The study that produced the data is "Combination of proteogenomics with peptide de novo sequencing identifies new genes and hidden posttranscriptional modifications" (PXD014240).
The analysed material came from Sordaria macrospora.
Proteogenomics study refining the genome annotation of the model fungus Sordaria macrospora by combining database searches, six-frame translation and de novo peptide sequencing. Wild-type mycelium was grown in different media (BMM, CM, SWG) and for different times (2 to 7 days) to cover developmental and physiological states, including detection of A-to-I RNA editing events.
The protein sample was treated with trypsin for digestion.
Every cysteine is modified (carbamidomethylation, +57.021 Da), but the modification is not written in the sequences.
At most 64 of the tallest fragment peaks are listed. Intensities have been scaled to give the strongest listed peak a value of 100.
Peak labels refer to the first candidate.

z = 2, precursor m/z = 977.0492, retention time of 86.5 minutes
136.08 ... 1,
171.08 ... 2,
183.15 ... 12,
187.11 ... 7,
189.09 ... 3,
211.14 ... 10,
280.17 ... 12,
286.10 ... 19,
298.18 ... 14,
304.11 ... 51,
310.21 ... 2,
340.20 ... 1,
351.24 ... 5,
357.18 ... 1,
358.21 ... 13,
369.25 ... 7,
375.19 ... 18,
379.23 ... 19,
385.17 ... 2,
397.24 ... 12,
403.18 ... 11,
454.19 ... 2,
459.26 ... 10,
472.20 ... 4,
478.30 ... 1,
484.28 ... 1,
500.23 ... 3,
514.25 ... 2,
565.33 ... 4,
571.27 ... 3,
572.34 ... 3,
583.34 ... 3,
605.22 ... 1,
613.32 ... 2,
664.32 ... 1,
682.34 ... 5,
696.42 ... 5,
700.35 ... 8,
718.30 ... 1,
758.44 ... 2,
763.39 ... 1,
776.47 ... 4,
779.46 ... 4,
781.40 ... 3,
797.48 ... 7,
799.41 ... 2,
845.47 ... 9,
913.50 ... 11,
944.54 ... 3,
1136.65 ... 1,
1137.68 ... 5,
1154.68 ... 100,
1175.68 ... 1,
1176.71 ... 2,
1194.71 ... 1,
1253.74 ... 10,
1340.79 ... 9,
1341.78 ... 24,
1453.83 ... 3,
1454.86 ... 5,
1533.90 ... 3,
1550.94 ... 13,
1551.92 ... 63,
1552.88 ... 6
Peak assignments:
358.21 → y3 +PNK
459.26 → y4 +T
572.34 → y5 +L
758.44 → y7 +SV
845.47 → y8 +S
944.54 → y9 +V
1154.68 → y11 +PL
1253.74 → y12 +V
1340.79 → y13 +S
189.09 → b2 +TS
304.11 → b3 +D
403.18 → b4 +V
500.23 → b5 +P
613.32 → b6 +I
700.35 → b7 +S
799.41 → b8 +V
340.20 → y3-H2O
1533.90 → y15-NH3
171.08 → b2-H2O
286.10 → b3-H2O
385.17 → b4-H2O
682.34 → b7-H2O
781.40 → b8-H2O
375.19 → a4
183.15 → int. PI-CO
187.11 → int. SV
211.14 → int. PI
280.17 → int. PIS-H2O
298.18 → int. PIS
310.21 → int. VPI
397.24 → int. VPIS
484.28 → int. PLVSS
583.34 → int. PLVSSV
Likeliest peptide: TSDVPISVPLVSSVLTPNK (almost certain, 99%)
Calculated monoisotopic mass: 1952.0830 Da | Precursor error: +0.4 ppm | Cleavages seen: 13 of 18 | Organism: Sordaria macrospora | Measured neutral mass: 1952.084 Da